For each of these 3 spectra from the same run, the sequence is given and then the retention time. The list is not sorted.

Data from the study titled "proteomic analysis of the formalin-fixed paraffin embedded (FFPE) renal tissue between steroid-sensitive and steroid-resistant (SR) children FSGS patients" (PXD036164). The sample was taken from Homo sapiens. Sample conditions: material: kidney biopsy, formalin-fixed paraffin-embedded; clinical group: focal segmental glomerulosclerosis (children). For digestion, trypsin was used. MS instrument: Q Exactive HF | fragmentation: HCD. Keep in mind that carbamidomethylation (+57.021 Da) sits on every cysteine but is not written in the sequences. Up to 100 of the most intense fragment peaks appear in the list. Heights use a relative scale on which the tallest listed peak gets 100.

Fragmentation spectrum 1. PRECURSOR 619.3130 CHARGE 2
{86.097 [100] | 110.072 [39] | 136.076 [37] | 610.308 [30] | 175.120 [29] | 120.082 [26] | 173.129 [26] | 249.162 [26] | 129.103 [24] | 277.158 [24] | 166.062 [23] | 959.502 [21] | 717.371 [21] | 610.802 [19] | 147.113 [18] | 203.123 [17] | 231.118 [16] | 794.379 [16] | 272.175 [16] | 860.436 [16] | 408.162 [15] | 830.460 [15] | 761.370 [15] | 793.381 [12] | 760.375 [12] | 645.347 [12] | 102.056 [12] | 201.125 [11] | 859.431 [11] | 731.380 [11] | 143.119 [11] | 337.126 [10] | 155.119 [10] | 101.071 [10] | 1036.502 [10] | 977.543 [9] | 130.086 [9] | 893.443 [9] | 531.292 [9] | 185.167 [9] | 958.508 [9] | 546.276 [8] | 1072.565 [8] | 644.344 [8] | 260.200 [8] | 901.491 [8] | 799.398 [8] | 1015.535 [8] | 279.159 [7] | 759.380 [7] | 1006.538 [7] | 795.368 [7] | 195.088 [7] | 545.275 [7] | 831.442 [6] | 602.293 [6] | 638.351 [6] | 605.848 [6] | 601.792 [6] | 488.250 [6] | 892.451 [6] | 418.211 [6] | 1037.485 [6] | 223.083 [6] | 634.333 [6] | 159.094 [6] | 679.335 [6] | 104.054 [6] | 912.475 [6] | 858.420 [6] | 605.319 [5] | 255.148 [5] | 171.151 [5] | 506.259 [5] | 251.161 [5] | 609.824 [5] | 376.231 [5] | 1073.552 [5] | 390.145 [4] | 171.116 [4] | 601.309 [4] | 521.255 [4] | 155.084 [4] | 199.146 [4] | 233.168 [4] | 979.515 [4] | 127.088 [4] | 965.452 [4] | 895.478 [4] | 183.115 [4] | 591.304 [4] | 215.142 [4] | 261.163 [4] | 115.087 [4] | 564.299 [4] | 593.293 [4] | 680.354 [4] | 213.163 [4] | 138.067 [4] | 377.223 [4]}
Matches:
- (fo)-HGNALWLNER (0.90)
Peaks accounted for: 175.12 y1 +R, 418.21 y3 +NE, 531.29 y4 +L, 717.37 y5 +W, 830.46 y6 +L, 901.49 y7 +A, 1015.54 y8 +N, 1072.57 y9 +G, 166.06 b1 +(fo)-H, 223.08 b2 +G, 337.13 b3 +N, 408.16 b4 +A, 521.26 b5 +L, 138.07 a1, 195.09 a2, 610.31 p-H2O(2+), 610.80 p-NH3(2+), 86.10 imm(L/I), 102.06 imm(E), 110.07 imm(H), 159.09 imm(W)
RT (min): 24.9

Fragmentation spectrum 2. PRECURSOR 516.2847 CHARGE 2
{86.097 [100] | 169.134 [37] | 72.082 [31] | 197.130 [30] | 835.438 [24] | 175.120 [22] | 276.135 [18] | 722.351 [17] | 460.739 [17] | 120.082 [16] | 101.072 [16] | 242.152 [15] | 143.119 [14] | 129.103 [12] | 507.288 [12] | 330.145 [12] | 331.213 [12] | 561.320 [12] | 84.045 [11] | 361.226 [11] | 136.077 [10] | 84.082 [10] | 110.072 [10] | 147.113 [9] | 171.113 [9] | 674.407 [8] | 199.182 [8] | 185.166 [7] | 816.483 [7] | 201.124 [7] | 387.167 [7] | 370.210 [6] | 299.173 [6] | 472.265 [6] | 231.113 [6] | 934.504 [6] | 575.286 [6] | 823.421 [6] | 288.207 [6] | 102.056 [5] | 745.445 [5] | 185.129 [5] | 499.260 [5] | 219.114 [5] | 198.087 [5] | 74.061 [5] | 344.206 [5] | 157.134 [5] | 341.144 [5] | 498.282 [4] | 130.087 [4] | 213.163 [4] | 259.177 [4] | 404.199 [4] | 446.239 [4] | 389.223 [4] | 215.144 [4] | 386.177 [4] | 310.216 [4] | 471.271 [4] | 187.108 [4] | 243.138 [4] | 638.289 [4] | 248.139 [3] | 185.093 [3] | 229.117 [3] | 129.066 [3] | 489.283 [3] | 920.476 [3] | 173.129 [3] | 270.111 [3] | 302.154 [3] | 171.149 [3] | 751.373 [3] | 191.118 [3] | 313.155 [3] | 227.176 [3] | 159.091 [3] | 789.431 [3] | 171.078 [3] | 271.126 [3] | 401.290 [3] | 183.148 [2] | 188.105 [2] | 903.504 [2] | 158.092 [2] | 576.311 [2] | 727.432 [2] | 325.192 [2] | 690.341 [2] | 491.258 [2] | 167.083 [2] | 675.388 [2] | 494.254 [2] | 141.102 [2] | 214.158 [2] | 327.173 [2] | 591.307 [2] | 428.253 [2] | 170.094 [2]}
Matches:
- PVIFEDVGR (0.99)
Peaks accounted for: 175.12 y1 +R, 331.21 y3 +VG, 446.24 y4 +D, 575.29 y5 +E, 722.35 y6 +F, 835.44 y7 +I, 934.50 y8 +V, 197.13 b2 +PV, 310.22 b3 +I, 158.09 y1-NH3, 169.13 a2, 72.08 imm(V), 84.05 imm(E-H2O), 86.10 imm(L/I), 102.06 imm(E), 120.08 imm(F)
RT (min): 27.6

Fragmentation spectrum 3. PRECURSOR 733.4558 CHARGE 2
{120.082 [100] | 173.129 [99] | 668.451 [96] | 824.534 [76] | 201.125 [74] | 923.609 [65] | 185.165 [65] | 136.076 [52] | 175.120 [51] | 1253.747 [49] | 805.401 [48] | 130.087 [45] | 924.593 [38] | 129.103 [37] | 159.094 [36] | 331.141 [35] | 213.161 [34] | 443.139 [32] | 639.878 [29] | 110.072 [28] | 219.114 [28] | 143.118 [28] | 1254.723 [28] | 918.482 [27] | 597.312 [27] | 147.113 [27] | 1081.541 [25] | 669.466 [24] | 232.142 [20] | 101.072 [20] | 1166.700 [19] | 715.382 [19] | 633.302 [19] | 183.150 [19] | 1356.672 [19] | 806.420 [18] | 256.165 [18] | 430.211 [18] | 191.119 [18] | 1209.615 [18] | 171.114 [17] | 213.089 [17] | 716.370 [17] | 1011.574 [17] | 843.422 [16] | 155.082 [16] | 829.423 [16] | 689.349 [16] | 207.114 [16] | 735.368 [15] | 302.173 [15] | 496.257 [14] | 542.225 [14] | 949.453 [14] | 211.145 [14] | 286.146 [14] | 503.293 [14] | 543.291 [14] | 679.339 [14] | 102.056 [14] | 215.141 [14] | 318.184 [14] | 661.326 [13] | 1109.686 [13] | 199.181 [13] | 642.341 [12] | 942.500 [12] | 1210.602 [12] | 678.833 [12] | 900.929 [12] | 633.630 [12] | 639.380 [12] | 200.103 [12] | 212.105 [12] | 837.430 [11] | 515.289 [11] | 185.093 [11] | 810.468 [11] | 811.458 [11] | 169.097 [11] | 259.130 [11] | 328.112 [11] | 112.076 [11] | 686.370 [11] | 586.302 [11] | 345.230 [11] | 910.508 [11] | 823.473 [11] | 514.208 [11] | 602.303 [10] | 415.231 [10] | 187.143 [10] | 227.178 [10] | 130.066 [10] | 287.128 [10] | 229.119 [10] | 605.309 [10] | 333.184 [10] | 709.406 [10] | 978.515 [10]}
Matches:
- LVSGWVK(fo)PIIIGR (0.90)
Peaks accounted for: 175.12 y1 +R, 232.14 y2 +G, 345.23 y3 +I, 668.45 y6 +PII, 824.53 y7 +K(fo), 923.61 y8 +V, 1109.69 y9 +W, 1166.70 y10 +G, 1253.75 y11 +S, 213.16 b2 +LV, 543.29 b5 +SGW, 185.17 a2, 331.14 int(SGW), 430.21 int(VSGW), 159.09 imm(W)
RT (min): 58.8